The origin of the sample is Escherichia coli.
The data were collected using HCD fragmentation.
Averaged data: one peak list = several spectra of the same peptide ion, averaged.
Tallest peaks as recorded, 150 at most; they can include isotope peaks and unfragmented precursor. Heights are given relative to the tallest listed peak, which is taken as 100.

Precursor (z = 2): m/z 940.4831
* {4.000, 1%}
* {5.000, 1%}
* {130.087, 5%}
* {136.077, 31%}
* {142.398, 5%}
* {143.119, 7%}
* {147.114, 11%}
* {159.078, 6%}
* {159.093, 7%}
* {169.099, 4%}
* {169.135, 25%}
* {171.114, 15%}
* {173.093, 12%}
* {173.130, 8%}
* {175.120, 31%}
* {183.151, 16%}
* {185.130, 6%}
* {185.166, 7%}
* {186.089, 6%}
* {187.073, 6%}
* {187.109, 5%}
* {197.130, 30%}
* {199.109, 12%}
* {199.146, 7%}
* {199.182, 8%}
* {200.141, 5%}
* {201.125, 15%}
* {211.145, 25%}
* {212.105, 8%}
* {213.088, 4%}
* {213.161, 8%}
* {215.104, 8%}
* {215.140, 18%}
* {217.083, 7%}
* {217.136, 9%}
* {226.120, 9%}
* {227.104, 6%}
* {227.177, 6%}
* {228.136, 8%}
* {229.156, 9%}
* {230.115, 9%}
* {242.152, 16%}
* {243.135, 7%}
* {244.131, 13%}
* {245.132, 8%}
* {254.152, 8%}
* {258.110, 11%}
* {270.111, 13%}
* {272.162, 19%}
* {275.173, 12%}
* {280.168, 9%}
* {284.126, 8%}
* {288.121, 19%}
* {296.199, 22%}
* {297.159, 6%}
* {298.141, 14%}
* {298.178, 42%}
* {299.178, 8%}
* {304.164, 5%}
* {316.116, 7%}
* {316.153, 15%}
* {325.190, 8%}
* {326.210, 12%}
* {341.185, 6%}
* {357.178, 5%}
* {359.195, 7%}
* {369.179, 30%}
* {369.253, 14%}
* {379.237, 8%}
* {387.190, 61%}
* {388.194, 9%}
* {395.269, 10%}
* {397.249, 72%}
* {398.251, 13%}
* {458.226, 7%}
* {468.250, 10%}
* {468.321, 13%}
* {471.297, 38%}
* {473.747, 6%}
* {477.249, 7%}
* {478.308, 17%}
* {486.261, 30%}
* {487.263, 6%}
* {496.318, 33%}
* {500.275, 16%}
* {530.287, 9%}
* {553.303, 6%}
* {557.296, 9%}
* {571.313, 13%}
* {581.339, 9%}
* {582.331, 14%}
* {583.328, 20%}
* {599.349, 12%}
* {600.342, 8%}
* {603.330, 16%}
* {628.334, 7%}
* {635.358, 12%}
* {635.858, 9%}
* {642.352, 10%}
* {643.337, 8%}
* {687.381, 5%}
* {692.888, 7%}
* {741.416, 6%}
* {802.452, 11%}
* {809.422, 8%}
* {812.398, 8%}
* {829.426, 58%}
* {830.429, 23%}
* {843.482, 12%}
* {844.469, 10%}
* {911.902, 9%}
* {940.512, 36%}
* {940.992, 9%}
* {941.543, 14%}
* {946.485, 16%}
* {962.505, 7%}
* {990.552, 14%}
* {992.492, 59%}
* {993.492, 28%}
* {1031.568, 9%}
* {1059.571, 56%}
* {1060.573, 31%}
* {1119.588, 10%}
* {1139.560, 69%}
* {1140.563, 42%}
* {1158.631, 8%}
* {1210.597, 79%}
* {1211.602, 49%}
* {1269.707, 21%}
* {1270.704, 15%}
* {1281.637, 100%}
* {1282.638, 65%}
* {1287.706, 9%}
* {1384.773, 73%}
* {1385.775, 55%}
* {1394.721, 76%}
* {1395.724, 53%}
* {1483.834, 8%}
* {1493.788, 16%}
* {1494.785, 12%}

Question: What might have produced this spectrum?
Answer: VDTAVIAAFYPEWLER
Est. probability: 99%

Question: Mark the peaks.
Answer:
* 1281.637 = y10
* 1210.597 = y9
* 1394.721 = y11
* 1139.560 = y8
* 1282.638 = y10 M+1
* 387.190 = b4
* 992.492 = y7
* 829.426 = y6
* 1395.724 = y11 M+1
* 1211.602 = y9 M+1
* 1140.563 = y8 M+1
* 175.120 = y1
* 136.077 = imm(Y)
* 369.179 = b4-H2O
* 486.261 = b5
* 993.492 = y7 M+1
* 830.429 = y6 M+1
* 288.121 = int. DTA
* 272.162 = int. TAV
* 603.330 = y4
* 1493.788 = y12
* 316.153 = b3
* 298.141 = b3-H2O
* 270.111 = int. DTA-H2O
* 1494.785 = y12 M+1
* 599.349 = b6
* 468.250 = b5-H2O
* 581.339 = b6-H2O
* 388.194 = b4 M+1
* 600.342 = b6 M+1
* 215.104 = b2
* 812.398 = y6-NH3
* 254.152 = int. TAV-H2O
* 359.195 = a4
* 159.093 = imm(W)
* 487.263 = b5 M+1
* 741.416 = b8
* 304.164 = y2
* 187.109 = a2

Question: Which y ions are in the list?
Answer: y1, y2, y4, y6, y7, y8, y9, y10, y11 and y12.

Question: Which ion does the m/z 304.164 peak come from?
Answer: mz=304.164; ion=y2; description=the last 2 residues (ER), charge 1+

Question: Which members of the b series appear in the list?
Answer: b2, b3, b4, b5, b6 and b8.

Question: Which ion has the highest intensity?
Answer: Identity of m/z 1281.637: y10 - the last 10 residues (AAFYPEWLER), charge 1+.